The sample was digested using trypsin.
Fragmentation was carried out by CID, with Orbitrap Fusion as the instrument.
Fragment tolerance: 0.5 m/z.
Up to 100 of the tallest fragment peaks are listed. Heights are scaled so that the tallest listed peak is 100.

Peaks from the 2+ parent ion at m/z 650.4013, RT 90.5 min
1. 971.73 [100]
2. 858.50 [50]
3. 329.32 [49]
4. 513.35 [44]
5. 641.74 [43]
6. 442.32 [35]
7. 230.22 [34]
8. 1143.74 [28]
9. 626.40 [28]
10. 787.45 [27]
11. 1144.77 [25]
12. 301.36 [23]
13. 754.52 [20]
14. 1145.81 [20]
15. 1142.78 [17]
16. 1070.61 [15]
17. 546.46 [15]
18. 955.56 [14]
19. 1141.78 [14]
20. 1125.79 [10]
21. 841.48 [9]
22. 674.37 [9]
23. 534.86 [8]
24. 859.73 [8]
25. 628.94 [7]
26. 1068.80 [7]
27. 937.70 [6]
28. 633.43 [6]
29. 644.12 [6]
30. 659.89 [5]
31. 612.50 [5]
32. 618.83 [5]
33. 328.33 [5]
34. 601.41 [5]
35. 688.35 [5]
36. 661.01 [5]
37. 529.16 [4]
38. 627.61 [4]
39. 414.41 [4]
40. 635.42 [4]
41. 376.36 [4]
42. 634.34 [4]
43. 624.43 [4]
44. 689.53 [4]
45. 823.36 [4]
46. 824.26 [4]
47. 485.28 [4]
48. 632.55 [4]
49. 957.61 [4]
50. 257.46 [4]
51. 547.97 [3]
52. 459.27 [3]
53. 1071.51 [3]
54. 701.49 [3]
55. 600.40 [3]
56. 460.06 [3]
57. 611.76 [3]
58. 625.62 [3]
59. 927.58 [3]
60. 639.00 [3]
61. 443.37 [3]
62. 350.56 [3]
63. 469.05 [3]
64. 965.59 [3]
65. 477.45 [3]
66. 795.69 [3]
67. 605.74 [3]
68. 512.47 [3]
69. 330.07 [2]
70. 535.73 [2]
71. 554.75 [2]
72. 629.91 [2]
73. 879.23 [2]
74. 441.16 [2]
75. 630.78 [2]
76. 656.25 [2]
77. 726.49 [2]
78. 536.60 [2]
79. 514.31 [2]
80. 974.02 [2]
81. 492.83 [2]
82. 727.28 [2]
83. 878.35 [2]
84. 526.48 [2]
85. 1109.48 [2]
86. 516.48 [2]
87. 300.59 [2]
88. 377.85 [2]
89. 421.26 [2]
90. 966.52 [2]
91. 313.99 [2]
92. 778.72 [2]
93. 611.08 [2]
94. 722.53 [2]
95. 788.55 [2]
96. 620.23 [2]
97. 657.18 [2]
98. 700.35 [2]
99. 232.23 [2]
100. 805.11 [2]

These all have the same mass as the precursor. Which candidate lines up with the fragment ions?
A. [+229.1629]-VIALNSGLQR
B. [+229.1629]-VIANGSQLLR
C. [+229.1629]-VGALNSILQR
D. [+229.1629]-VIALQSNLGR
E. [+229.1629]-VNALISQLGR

[+229.1629]-VIALQSNLGR, labeled D. Matched b and y ions per candidate: 9 for A, 9 for B, 4 for C, 16 for D and 9 for E.

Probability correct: 0.99
Marked peaks: {"232.23": "y2 +GR", "459.27": "y4 +NL", "546.46": "y5 +S", "674.37": "y6 +Q", "787.45": "y7 +L", "858.50": "y8 +A", "971.73": "y9 +I", "329.32": "b1 +[+229.1629]-V", "442.32": "b2 +I", "513.35": "b3 +A", "626.40": "b4 +L", "754.52": "b5 +Q", "955.56": "b7 +SN", "1068.80": "b8 +L", "1125.79": "b9 +G", "301.36": "a1", "414.41": "a2", "485.28": "a3", "841.48": "b6 or y8-NH3", "641.74": "prec-H2O^2+", "443.37": "b2 isotope", "514.31": "b3 isotope", "788.55": "y7 isotope"}